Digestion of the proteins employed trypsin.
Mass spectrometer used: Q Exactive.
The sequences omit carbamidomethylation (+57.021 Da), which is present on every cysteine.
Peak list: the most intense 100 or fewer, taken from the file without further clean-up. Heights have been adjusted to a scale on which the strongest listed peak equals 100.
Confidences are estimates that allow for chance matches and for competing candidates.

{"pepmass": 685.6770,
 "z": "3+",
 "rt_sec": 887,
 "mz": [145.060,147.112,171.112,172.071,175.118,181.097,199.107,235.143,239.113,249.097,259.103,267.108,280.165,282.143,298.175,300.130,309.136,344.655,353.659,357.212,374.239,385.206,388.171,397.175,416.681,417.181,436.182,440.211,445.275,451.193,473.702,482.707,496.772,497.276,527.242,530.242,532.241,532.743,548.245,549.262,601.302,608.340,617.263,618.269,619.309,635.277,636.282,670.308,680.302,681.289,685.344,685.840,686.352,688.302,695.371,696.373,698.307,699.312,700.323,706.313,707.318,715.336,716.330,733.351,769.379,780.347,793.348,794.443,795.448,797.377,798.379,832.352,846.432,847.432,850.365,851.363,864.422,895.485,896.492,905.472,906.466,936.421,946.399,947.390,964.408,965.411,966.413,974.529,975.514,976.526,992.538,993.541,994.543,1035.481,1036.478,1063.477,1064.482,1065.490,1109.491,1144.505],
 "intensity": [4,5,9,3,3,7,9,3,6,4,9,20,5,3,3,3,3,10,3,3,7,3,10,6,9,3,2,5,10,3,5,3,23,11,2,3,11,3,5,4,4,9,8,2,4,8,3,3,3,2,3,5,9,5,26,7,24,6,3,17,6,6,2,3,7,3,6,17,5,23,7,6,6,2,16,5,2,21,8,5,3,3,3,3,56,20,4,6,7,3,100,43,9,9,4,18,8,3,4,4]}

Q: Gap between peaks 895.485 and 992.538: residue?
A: Between the peaks lies a gap of 97.053, matching proline (P), for which the residue mass is 97.053.

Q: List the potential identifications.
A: HEPPSSASGNVPTVSYANLK
Certainty: 99%

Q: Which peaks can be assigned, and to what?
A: {"145.060": "internal SG", "147.112": "y1", "171.112": "internal PT-CO", "172.071": "internal GN", "181.097": "internal PT-H2O", "199.107": "internal PT", "239.113": "a2", "249.097": "b2-H2O", "259.103": "internal SGN", "267.108": "b2", "280.165": "internal VPT-H2O", "282.143": "internal PPS", "298.175": "internal VPT", "309.136": "b6-H2O^2", "344.655": "b7-H2O^2", "353.659": "b7^2", "357.212": "y3-NH3", "374.239": "y3", "385.206": "internal PTVS", "388.171": "b8-H2O^2", "397.175": "b8^2", "416.681": "b9-H2O^2", "417.181": "b9-H2O^2 isotope", "436.182": "internal SYAN", "440.211": "internal PPSSA", "445.275": "y4", "473.702": "b10-H2O^2", "482.707": "b10^2", "496.772": "y9^2", "497.276": "y9^2 isotope", "527.242": "internal PPSSAS", "532.241": "b11^2", "532.743": "b11^2 isotope", "548.245": "b5", "608.340": "y5", "617.263": "b6-H2O", "618.269": "b6-H2O isotope", "619.309": "internal PTVSYA", "635.277": "b6", "636.282": "b6 isotope", "688.302": "b7-H2O", "695.371": "y6", "696.373": "y6 isotope", "706.313": "b7", "707.318": "b7 isotope", "715.336": "b15-H2O^2", "793.348": "b8", "794.443": "y7", "795.448": "y7 isotope", "832.352": "b9-H2O", "846.432": "y17^2", "850.365": "b9", "851.363": "b9 isotope", "895.485": "y8", "896.492": "y8 isotope", "946.399": "b10-H2O", "947.390": "b10-NH3", "964.408": "b10", "965.411": "b10 isotope", "966.413": "b10 2nd isotope", "974.529": "y9-H2O", "975.514": "y9-NH3", "976.526": "y9-NH3 isotope", "992.538": "y9", "993.541": "y9 isotope", "994.543": "y9 2nd isotope", "1035.481": "a11", "1036.478": "a11 isotope", "1063.477": "b11", "1064.482": "b11 isotope", "1065.490": "b11 2nd isotope"}

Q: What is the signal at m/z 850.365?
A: The ion observed at m/z 850.365 is b9. It represents the first 9 residues (HEPPSSASG), charge 1+.

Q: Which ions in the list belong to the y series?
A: y1, y3, y4, y5, y6, y7, y8, y9 and y17.

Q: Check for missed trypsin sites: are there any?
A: There are none.